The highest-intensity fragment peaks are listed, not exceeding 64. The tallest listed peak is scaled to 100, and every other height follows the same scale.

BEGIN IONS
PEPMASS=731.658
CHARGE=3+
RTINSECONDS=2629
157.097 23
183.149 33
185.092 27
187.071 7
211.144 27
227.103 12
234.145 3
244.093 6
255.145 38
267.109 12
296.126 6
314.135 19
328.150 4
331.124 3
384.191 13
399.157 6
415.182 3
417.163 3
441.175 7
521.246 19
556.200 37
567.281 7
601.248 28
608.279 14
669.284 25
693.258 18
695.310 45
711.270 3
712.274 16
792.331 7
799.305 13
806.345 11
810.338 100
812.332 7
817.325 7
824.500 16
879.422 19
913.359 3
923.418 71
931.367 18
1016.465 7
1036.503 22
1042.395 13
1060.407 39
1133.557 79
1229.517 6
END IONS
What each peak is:
255.15	y2
384.19	y3
521.25	y4
608.28	y5
695.31	y6
810.34	y7
923.42	y8
1036.50	y9
1133.56	y10
567.28	y10++
185.09	b2
314.14	b3
415.18	b4
601.25	b6
817.33	b8
931.37	b9
1060.41	b10
792.33	y7-H2O
296.13	b3-H2O
712.27	b7-H2O
799.31	b8-H2O
913.36	b9-H2O
1042.40	b10-H2O
157.10	a2
183.15	internal PL-CO
187.07	internal GE
211.14	internal PL
227.10	internal PE
244.09	internal NE
267.11	internal HE
328.15	internal PET
331.12	internal ESN
417.16	internal ETGE
441.18	internal SSHE
Top candidate: SPETGEESNEPLIDSSHEHV
Probability correct: 98%
Calculated monoisotopic mass: 2191.9505 Da; Protein: Cystinosin homolog (At5g40670, P57758); Protein positions: 251-270; Order taken from the database: S1-P2, G5-E6, E7-S8, H19-V20

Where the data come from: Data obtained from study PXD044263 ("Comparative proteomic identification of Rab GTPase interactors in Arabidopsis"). Sample species: Arabidopsis thaliana. Experimental condition: strain: Col-0; material: roots; treatment: naphthyl acetic acid; dose: 5 µM; time: 3 days after treatment (17 days growth); medium: 0.3x Murashige and Skoog, 1% sucrose, liquid; extract: anti-GFP co-immunoprecipitation of crosslinked microsomes. Digestion enzyme: trypsin. Instrument for these spectra: Q Exactive.